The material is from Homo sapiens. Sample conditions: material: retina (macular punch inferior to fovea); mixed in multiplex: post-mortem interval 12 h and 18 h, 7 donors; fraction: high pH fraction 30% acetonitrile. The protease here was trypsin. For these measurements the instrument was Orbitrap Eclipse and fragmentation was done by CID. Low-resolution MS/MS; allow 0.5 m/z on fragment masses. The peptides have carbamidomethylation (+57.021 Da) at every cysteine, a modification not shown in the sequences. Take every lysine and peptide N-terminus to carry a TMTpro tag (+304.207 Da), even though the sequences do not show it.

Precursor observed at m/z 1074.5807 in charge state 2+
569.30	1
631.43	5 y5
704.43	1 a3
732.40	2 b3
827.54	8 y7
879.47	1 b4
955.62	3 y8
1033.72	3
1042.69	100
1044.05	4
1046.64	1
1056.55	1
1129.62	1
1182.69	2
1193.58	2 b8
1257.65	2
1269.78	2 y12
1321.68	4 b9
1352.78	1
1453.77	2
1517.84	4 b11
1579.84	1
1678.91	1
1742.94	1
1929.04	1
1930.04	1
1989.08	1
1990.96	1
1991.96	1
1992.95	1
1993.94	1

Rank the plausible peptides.
1) TYYM[+15.9949]SGGLQPVPIVFR	confident, 99%

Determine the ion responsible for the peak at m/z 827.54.
You are looking at y7 at m/z 827.54, which corresponds to the last 7 residues (PVPIVFR), charge 1+.